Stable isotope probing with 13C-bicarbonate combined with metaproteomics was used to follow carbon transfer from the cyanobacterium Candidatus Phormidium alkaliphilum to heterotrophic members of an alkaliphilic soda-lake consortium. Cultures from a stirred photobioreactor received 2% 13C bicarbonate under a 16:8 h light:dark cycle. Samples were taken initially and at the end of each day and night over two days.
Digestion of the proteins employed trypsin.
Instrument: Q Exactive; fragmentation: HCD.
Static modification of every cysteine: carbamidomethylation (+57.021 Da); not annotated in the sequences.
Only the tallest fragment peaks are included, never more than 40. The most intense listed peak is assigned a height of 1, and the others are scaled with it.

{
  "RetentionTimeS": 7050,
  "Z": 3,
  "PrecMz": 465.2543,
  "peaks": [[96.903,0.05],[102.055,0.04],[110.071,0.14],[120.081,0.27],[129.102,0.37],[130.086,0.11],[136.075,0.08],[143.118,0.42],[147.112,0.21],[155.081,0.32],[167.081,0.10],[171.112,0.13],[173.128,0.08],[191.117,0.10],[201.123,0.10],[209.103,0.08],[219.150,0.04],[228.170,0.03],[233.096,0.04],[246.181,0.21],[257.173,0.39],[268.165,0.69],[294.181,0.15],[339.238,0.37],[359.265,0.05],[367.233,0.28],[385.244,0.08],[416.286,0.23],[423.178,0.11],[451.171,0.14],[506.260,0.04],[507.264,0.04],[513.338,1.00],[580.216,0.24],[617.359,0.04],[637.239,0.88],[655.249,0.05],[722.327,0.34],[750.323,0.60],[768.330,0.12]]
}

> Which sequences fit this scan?
EMAHEGLLPGLVK (confidence 99%)

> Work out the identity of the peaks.
a(1)+	102.06
immonium H	110.07
y(1)-H2O+	129.10
y(1)-NH3+	130.09
int. GL-CO	143.12
y(1)+	147.11
int. PG	155.08
int. GL	171.11
int. AH	209.10
y(2)-H2O+	228.17
a(2)+	233.10
y(2)+	246.18
y(5)++	257.17
int. LPG	268.17
y(3)+	359.27
int. PGLV	367.23
y(4)+	416.29
b(4)-H2O+	451.17
y(5)+	513.34
b(5)-H2O+	580.22
b(6)-H2O+	637.24
b(6)+	655.25
b(7)-H2O+	750.32
b(7)+	768.33